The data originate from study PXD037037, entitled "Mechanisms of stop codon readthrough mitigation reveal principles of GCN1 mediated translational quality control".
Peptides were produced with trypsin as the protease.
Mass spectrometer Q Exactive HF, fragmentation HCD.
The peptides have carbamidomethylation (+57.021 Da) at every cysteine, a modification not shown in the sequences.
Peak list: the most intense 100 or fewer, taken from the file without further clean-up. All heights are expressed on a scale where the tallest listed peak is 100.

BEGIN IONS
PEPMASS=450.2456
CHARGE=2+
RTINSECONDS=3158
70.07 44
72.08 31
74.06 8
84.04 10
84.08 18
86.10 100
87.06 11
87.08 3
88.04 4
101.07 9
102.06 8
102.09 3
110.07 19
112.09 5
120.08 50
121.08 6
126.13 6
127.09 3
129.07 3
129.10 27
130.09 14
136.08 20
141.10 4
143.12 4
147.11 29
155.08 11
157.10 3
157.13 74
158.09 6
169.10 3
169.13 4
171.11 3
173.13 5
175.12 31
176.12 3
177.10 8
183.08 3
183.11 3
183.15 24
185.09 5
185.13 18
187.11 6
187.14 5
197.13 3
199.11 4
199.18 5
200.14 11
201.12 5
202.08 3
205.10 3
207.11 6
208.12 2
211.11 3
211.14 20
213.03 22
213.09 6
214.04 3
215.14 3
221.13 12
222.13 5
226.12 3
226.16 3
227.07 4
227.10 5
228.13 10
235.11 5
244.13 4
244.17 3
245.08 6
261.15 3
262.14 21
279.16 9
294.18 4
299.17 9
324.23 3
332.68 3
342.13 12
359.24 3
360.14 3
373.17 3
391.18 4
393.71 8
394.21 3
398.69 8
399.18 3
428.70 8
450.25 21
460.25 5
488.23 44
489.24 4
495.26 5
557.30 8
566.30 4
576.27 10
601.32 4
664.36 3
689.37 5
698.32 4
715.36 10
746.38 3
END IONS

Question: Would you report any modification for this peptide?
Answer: No.

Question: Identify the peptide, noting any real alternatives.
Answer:
#1 ALNLPEDK | firm

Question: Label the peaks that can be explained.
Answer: 147.11 = y(1) +K, 262.14 = y(2) +D, 391.18 = y(3) +E, 488.23 = y(4) +P, 601.32 = y(5) +L, 715.36 = y(6) +N, 185.13 = b(2) +AL, 299.17 = b(3) +N, 129.10 = y(1)-H2O, 130.09 = y(1)-NH3, 244.13 = y(2)-H2O, 373.17 = y(3)-H2O, 157.13 = a(2), 342.13 = internal PED, 70.07 = Imm-P, 84.04 = Imm-E-H2O, 84.08 = Imm-K-NH3, 86.10 = Imm-L/I, 87.06 = Imm-N, 88.04 = Imm-D, 102.06 = Imm-E, 489.24 = y(4) iso1

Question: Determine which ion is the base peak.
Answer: That's Imm-L/I at m/z 86.10, in other words the immonium ion of leucine or isoleucine.

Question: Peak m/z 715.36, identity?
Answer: The ion at m/z 715.36 is y(6), corresponding to the last 6 residues (NLPEDK), charge 1+.

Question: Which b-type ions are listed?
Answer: b2 and b3.